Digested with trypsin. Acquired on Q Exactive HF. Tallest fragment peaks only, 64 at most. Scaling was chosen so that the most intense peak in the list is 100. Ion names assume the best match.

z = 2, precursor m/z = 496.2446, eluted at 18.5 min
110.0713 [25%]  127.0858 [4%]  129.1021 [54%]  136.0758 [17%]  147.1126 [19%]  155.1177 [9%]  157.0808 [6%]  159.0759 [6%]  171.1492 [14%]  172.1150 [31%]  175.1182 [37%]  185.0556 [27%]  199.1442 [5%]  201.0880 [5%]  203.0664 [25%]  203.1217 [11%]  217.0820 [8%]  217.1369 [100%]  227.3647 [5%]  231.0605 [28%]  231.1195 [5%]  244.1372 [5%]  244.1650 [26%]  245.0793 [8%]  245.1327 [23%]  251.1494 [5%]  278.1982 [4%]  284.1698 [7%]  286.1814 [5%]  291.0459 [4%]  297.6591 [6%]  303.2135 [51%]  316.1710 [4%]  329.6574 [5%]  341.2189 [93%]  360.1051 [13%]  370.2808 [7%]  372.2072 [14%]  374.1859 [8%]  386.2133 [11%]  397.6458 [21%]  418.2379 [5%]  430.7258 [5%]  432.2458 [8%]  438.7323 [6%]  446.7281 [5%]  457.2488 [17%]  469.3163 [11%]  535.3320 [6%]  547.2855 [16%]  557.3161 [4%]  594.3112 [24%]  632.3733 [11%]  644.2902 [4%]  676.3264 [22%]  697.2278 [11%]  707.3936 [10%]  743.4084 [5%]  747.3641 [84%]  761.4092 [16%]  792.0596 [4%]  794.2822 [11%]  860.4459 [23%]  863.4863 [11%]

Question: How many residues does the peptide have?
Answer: It contains 8 residues.

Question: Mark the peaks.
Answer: 217.1369 a2 | 747.3641 y6 | 303.2135 y2 | 175.1182 y1 | 245.1327 b2 | 860.4459 y7 | 676.3264 y5 | 547.2855 y4 | 374.1859 y6++ | 418.2379 y3 | 430.7258 y7++ | 329.6574 y5-H2O++ | 316.1710 b3

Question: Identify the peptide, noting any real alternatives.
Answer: MLAEEDKR (highly likely)

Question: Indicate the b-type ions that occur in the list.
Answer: b2 and b3.

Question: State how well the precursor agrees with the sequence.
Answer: The deviation from the calculated m/z of 496.2475 is -5.8 ppm.

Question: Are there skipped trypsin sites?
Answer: 1 in total, after K7.